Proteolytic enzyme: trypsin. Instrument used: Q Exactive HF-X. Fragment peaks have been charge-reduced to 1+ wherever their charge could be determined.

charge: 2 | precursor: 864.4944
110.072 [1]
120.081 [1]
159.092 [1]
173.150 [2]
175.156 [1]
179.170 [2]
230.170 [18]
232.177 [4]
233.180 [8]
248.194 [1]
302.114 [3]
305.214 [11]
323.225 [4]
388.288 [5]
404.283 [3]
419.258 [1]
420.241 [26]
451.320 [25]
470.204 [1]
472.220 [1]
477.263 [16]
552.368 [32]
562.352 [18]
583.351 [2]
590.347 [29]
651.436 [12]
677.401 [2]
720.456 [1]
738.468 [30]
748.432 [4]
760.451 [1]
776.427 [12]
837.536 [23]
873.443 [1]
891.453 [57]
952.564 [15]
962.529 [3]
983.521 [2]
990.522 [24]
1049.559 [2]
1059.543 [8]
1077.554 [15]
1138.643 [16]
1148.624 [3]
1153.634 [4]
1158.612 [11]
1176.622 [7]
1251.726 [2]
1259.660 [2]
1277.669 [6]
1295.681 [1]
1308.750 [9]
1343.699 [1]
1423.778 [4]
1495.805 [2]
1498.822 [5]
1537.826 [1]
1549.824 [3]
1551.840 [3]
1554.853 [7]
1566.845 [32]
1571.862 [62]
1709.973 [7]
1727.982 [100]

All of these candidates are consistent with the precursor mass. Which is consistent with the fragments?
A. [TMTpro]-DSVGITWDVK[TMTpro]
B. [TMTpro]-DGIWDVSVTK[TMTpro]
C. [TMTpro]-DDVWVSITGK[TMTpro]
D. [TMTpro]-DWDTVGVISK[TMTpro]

[TMTpro]-DGIWDVSVTK[TMTpro], candidate B. b and y ions that find a matching peak: 4 for A, 18 for B, 4 for C and 6 for D.

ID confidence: confident
Assigned peaks:
1727.98 → p
891.45 → b5
552.37 → y2
738.47 → y4
590.35 → b3
420.24 → b1
451.32 → y1
990.52 → b6
837.54 → y5
562.35 → a3
477.26 → b2
1138.64 → y7
952.56 → y6
1077.55 → b7
776.43 → b4
651.44 → y3
305.21 → tag ion
1158.61 → b8-H2O
1308.75 → y9
1059.54 → b7-H2O
1176.62 → b8
1277.67 → b9
748.43 → a4
1148.62 → a8
962.53 → a6
302.11 → int(WD)
1049.56 → a7
1259.66 → b9-H2O
1251.73 → y8
159.09 → W immonium
720.46 → y4-H2O
873.44 → b5-H2O
472.22 → int(GIWD)